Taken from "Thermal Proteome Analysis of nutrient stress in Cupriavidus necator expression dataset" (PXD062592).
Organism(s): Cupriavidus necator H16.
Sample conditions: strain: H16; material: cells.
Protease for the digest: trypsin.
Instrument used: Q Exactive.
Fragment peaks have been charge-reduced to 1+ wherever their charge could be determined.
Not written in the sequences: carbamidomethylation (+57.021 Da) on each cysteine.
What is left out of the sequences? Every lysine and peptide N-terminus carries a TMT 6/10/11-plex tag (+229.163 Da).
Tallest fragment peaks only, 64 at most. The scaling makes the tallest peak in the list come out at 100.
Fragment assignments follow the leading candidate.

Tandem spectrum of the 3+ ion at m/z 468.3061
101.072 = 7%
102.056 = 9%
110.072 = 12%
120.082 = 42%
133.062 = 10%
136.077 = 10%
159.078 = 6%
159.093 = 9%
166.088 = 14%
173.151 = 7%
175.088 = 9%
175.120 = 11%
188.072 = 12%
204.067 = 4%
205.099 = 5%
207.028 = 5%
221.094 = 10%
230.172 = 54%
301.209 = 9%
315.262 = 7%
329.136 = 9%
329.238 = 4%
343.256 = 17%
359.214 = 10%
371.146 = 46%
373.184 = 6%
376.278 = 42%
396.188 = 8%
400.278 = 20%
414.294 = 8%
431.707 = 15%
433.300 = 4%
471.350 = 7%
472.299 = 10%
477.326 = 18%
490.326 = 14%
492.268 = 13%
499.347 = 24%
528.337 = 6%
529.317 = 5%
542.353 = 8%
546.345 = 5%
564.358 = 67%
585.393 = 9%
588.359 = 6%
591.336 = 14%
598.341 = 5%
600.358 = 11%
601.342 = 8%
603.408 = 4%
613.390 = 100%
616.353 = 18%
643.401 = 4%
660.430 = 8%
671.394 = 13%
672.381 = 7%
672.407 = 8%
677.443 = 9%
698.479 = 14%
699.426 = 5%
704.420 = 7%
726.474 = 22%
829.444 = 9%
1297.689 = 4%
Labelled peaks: 376.278 (y1) | 477.326 (y2) | 564.358 (y3) | 677.443 (y4) | 343.256 (b1) | 400.278 (b2) | 499.347 (b3) | 613.390 (b4) | 726.474 (b5) | 546.345 (y3-H2O) | 315.262 (a1) | 471.350 (a3) | 585.393 (a4) | 698.479 (a5) | 230.172 (tag ion)
Leading candidate: LGVNIISTK, 0.99
Mods: only the fixed ones; Precursor error: +0.3 ppm; Explained intensity: 46%; Cleavages seen: 8 of 8; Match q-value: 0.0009; Source protein: ABC-type transporter, periplasmic component: PAAT family (H16_A0472, Q0KEE9); Position in protein: 174-182